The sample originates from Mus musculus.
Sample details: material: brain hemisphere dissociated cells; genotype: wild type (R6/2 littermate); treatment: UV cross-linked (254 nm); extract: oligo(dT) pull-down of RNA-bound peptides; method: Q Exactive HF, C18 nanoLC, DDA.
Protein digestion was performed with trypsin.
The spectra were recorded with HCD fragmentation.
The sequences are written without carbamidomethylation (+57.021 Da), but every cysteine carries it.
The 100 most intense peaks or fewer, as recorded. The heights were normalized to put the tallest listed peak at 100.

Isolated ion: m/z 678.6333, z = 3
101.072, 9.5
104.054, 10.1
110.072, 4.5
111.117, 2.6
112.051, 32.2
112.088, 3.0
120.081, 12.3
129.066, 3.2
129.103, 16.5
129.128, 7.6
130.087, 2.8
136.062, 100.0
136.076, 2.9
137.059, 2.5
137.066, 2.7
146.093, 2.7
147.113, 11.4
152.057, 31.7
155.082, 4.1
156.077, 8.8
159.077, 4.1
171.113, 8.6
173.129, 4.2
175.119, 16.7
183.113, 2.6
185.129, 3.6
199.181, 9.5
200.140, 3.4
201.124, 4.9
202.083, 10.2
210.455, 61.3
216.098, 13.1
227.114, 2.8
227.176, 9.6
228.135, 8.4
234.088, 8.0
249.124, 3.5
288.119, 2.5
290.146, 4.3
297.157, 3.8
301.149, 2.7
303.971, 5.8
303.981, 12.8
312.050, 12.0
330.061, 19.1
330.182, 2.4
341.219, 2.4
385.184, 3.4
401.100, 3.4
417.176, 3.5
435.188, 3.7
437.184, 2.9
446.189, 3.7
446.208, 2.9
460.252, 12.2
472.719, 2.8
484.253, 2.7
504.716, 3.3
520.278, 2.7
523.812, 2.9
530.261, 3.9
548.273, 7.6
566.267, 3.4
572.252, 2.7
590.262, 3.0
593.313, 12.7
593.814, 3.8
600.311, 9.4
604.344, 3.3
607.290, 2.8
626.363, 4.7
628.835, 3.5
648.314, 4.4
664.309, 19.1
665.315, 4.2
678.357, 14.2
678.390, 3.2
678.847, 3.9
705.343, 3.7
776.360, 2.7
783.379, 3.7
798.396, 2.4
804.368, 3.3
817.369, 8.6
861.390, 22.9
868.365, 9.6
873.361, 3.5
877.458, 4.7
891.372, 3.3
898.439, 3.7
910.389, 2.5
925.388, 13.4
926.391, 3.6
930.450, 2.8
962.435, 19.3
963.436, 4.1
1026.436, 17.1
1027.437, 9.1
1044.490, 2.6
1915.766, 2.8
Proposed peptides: {"LGGSMSGMSTVTGGM(ox)GM(ox)GLDR": "confident, 99%"}
Mods: oxidation on M15 and oxidation on M17; Formula: C78H136N24O31S4; Monoisotopic mass: 2032.8686 Da; Matched intensity: 27%; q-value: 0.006; Precursor neutral mass: 2032.878 Da; Order not fixed by the main ion series: L1-G2, S4-M5, S6-G7, M8-V11, G14-M15, G18-L19
Peaks accounted for: y1 = 175.119, y2 = 290.146, y4 = 460.252, y5 = 607.290, y6 = 664.309, y8 = 868.365, y9 = 925.388, y10 = 1026.436, b2 = 171.113, b3 = 228.135, b5 = 446.208, b7 = 590.262, y6-CH4SO = 600.311, y8-CH4SO = 804.368, y9-CH4SO = 861.390, y10-CH4SO = 962.435, y10-H2O++ = 504.716, b4-H2O = 297.157, b7-H2O = 572.252, b10-H2O = 891.372, a3 = 200.140, imm. M = 104.054, imm. R-NH3 = 112.088, y6 13C = 665.315, y9 13C = 926.391, y10-CH4SO 13C = 963.436, y10 13C = 1027.437